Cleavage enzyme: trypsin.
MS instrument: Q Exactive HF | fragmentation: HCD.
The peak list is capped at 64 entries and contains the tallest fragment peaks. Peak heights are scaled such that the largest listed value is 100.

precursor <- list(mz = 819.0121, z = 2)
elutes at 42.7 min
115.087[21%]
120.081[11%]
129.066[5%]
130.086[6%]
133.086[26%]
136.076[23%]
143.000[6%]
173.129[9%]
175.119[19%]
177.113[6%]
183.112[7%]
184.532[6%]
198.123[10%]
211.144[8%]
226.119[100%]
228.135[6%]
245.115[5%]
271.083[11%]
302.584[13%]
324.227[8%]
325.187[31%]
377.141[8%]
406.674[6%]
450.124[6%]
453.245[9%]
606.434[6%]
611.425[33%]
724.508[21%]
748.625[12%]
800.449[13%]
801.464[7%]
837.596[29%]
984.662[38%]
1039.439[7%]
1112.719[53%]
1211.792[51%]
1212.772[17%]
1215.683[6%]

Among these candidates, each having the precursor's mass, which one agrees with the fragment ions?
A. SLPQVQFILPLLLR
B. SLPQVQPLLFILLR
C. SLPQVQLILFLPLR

A. Per candidate, the matched b and y ions number 7 for A, 4 for B and 4 for C.

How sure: 0.99
Annotated peaks:
120.081 immonium F
173.129 a2
175.119 y1
183.112 b2-H2O
198.123 internal-PQ-CO
211.144 internal-LP
226.119 internal-PQ
228.135 internal-QV
324.227 internal-ILP
325.187 internal-PQV
453.245 internal-PQVQ
611.425 y5
724.508 y6
837.596 y7
984.662 y8
1112.719 y9
1211.792 y10